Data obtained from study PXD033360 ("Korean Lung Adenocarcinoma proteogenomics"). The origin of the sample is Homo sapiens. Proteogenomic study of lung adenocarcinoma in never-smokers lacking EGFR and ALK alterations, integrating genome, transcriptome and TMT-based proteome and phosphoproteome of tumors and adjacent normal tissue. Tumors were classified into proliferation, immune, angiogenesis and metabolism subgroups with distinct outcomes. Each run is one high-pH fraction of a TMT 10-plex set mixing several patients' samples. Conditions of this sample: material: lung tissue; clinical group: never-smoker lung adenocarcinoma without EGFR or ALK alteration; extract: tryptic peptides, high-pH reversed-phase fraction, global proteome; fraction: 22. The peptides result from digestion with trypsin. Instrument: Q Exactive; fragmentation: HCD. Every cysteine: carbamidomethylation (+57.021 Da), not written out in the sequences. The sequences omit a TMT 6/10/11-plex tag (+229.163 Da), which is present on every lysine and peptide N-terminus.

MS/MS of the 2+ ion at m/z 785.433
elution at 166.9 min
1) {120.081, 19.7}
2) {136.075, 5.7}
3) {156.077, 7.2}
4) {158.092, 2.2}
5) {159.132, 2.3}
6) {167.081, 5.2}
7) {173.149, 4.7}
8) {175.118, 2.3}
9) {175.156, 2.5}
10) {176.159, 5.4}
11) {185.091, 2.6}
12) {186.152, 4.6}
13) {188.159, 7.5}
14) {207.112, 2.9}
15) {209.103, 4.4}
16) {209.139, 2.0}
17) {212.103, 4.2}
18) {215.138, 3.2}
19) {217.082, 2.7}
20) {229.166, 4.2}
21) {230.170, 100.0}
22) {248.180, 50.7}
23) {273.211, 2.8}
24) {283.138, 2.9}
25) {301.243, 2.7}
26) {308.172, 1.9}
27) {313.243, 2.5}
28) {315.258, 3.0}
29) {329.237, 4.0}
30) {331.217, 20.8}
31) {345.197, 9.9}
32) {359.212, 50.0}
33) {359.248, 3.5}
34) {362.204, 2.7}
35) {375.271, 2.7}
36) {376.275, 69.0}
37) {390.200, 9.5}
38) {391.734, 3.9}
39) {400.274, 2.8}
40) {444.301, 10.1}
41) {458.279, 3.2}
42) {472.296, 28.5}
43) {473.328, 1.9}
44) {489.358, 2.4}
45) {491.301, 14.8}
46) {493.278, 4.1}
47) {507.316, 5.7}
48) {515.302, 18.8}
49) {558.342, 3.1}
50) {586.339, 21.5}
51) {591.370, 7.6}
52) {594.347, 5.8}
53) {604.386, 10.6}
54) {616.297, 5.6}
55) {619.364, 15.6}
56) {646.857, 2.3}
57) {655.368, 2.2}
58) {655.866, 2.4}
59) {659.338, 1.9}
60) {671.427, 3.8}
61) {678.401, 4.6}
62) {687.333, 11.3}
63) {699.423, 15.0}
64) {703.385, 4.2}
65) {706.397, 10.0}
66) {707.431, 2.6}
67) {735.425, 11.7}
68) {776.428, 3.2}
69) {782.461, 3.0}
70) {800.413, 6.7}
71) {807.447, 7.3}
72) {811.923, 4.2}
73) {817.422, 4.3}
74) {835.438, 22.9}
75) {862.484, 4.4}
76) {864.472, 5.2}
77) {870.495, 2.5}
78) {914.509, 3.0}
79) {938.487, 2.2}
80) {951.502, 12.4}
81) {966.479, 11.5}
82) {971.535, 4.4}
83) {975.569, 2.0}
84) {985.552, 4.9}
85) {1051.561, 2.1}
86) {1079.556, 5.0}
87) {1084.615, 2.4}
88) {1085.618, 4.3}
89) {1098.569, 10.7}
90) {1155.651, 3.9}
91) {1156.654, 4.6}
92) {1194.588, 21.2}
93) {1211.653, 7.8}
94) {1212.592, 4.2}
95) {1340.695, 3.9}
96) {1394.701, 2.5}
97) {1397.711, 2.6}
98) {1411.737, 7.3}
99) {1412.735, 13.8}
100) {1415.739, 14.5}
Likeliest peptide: ELFSEMLDK (high)
Modifications: only the fixed ones | Molecular formula: C65[13C]8H118N12[15N]2O21S | Explained intensity: 56% | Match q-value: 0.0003 | Taxon: Homo sapiens | Residues the ladder does not order: none
Ions assigned: 376.275 [y1 +K], 491.301 [y2 +D], 604.386 [y3 +L], 735.425 [y4 +M], 864.472 [y5 +E], 951.502 [y6 +S], 1098.569 [y7 +F], 1211.653 [y8 +L], 359.212 [b1 +E], 472.296 [b2 +L], 619.364 [b3 +F], 706.397 [b4 +S], 835.438 [b5 +E], 966.479 [b6 +M], 1079.556 [b7 +L], 1194.588 [b8 +D], 359.248 [y1-NH3], 817.422 [b5-H2O], 331.217 [a1], 444.301 [a2], 591.370 [a3], 678.401 [a4], 807.447 [a5], 938.487 [a6], 1051.561 [a7], 776.428 [precursor-H2O²⁺], 217.082 [internal-SE], 120.081 [imm(F)], 230.170 [tag ion]